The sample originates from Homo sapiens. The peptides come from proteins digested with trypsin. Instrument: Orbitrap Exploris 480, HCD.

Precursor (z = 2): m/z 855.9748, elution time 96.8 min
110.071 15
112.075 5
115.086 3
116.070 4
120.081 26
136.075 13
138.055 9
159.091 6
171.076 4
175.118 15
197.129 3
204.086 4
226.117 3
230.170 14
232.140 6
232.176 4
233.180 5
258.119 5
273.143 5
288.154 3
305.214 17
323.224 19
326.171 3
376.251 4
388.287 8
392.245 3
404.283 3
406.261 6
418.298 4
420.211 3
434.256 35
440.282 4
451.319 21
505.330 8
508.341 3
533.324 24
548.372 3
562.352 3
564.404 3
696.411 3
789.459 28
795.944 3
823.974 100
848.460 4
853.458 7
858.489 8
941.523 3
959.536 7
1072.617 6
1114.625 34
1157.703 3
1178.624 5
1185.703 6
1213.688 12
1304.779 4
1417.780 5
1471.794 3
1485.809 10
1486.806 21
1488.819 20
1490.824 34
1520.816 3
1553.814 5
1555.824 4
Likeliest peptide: (+304.21)-EVPLN(+0.98)TIIFM(+15.99)GR - high, 95%
Mods: a TMTpro tag on the N-terminus, deamidation on N5 and oxidation on M10
Bonds covered: 8 of 11
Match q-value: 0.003
Organism: Homo sapiens
Peaks accounted for:
mz,ion
175.118,y1
232.140,y2
853.458,y7
1178.624,y10
434.256,b1
533.324,b2
858.489,b5
959.536,b6
1072.617,b7
1185.703,b8
789.459,y7-64
1114.625,y10-64
1213.688,y11-64
941.523,b6-18
406.261,a1
505.330,a2
1157.703,a8
823.974,parent-64^2
326.171,internal-PLN(+0.98)
120.081,immonium F
305.214,whole tag